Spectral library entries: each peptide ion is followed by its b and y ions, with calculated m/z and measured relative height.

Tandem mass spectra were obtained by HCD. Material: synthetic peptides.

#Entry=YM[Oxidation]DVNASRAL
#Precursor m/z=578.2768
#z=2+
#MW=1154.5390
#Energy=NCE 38
132.102 2 <y1>, 203.139 2 <y2>, 311.106 17 <b2>
359.240 5 <y3>, 426.133 25 <b3>, 446.272 17 <y4>
517.309 24 <y5>, 525.201 1 <b4>, 631.352 78 <y6>
730.421 52 <y7>, 845.448 100 <y8>, 992.483 5 <y9>

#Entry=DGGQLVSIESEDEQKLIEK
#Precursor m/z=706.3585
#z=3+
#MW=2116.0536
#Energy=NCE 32
147.113 22 <y1>, 173.056 39 <b2>, 230.077 31 <b3>
276.155 33 <y2>, 358.136 58 <b4>, 389.239 17 <y3>
471.220 31 <b5>, 501.777 4 <y8++>, 502.324 13 <y4>
566.298 4 <y9++>, 570.288 8 <b6>, 609.814 25 <y10++>
630.419 9 <y5>, 657.320 3 <b7>, 674.336 37 <y11++>
730.878 32 <y12++>, 758.477 8 <y6>, 774.394 100 <y13++>
823.928 70 <y14++>, 880.470 31 <y15++>, 887.520 9 <y7>
1002.547 19 <y8>, 1131.589 12 <y9>, 1218.621 36 <y10>
1347.664 29 <y11>, 1460.748 4 <y12>, 1547.780 12 <y13>

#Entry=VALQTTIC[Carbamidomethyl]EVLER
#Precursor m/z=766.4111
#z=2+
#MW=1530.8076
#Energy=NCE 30
171.113 54 <b2>, 175.119 32 <y1>, 284.197 30 <b3>
304.162 13 <y2>, 412.255 11 <b4>, 417.246 16 <y3>
516.314 8 <y4>, 645.357 15 <y5>, 681.358 12 <y11++>
805.387 67 <y6>, 918.471 42 <y7>, 1019.519 64 <y8>
1120.567 100 <y9>, 1248.625 35 <y10>, 1361.709 10 <y11>

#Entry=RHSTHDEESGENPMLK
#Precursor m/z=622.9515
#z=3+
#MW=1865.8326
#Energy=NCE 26
147.113 22 <y1>, 260.197 21 <y2>, 367.670 31 <b6++>
432.191 100 <b7++>, 496.713 69 <b8++>, 540.229 25 <b9++>
690.282 93 <b12++>, 788.397 31 <y7>, 804.329 25 <b14++>
860.871 20 <b15++>, 875.429 74 <y8>, 1004.472 26 <y9>
1133.514 25 <y10>

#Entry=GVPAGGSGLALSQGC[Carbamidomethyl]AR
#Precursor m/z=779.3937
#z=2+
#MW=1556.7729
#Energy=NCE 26
157.097 1 <b2>, 175.119 1 <y1>, 246.156 1 <y2>
254.150 1 <b3>, 325.187 1 <b4>, 382.208 1 <b5>
406.187 1 <y3>, 439.230 1 <b6>, 463.208 2 <y4>
526.262 1 <b7>, 583.283 1 <b8>, 591.267 2 <y5>
617.304 1 <y13++>, 652.822 1 <y14++>, 678.299 6 <y6>
696.367 2 <b9>, 701.349 100 <y15++>, 750.883 1 <y16++>
767.405 1 <b10>, 791.383 4 <y7>, 862.420 6 <y8>
880.489 1 <b11>, 975.504 1 <y9>, 1032.526 3 <y10>
1095.579 1 <b13>, 1119.557 2 <y11>, 1176.579 3 <y12>
1233.600 5 <y13>, 1304.638 2 <y14>, 1401.690 2 <y15>

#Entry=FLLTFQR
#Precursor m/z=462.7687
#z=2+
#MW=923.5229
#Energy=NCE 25
175.119 2 <y1>, 261.160 38 <b2>, 276.150 1 <y4++>
303.178 2 <y2>, 332.692 3 <y5++>, 374.244 3 <b3>
389.235 1 <y6++>, 450.246 11 <y3>, 475.292 1 <b4>
551.294 40 <y4>, 622.360 1 <b5>, 664.378 100 <y5>
777.462 10 <y6>